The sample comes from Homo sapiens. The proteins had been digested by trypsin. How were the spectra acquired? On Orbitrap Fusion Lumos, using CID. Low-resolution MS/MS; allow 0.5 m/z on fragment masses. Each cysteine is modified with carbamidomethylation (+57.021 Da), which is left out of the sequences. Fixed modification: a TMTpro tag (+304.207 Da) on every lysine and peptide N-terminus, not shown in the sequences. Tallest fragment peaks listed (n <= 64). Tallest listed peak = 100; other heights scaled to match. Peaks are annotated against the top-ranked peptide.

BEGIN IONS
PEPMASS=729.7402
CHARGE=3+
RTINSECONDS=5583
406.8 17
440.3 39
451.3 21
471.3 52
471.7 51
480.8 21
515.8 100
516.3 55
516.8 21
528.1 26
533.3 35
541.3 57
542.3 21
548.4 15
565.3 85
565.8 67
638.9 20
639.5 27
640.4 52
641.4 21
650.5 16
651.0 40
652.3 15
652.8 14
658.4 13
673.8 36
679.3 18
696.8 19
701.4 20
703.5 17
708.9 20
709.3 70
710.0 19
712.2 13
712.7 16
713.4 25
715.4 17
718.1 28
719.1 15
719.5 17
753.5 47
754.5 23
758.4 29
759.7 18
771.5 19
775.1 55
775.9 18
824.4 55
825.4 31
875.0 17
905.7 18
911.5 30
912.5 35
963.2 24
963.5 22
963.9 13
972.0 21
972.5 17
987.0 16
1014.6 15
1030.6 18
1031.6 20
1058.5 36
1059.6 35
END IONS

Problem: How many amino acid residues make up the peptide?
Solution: 18 residues in total.

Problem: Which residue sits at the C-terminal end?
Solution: That is arginine (R).

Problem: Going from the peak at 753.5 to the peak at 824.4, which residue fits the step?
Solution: The match is alanine (A): gap 70.9, residue mass 71.0.

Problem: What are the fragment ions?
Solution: 440.3 -> y4 | 541.3 -> y5 +T | 640.4 -> y6 +V | 753.5 -> y7 +L | 824.4 -> y8 +A | 911.5 -> y9 +S | 1058.5 -> y10 +F | 533.3 -> b2 +DL | 1030.6 -> b7 | 638.9 -> b9^2 +VF | 718.1 -> b11^2 +SA | 542.3 -> y5 13C | 641.4 -> y6 13C | 754.5 -> y7 13C | 825.4 -> y8 13C

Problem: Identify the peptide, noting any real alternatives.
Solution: DLPVTEAVFSALVTGHAR 0.99

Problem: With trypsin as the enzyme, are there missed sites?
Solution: No missed cleavages.

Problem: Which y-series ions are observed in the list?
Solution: y4, y5, y6, y7, y8, y9 and y10.